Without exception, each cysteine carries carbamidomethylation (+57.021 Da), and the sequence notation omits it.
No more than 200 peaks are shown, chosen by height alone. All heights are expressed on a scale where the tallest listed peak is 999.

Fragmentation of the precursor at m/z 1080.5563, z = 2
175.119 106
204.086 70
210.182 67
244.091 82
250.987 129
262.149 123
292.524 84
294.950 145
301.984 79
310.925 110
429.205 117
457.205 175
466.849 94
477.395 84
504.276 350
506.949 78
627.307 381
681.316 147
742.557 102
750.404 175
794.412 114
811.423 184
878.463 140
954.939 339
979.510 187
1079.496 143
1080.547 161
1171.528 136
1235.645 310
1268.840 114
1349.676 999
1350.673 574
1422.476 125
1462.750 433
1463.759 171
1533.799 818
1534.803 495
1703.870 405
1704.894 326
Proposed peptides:
  (+42.01)-GGENVKAINQQTGAFVEISR (60%)
  GGENVK(+42.01)AINQQTGAFVEISR (40%)
The doubt is over which residue is modified.
From protein: Far upstream element-binding protein 2 (KHSRP, Q92945)
Observed mass: 2159.098 Da
Marked peaks for the leading candidate: 175.119 [y1]; 244.091 [int EN]; 262.149 [y2]; 504.276 [y4]; 627.307 [b6]; 681.316 [b7-NH3]; 750.404 [y6]; 794.412 [b8-NH3]; 811.423 [b8]; 878.463 [y8]; 979.510 [y9]; 1080.547 [parent^2]; 1235.645 [y11]; 1349.676 [y12]; 1350.673 [y12 iso1]; 1462.750 [y13]; 1463.759 [y13 iso1]; 1533.799 [y14]; 1534.803 [y14 iso1]

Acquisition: Material from Homo sapiens was analysed. Sample details: run type: fraction series; strain: Jurkat; material: cell lysate; extract: ubiquitinated peptides (COFRADIC enrichment); method: Q Exactive. The protein sample was treated with trypsin for digestion. The peptide ions were fragmented by HCD.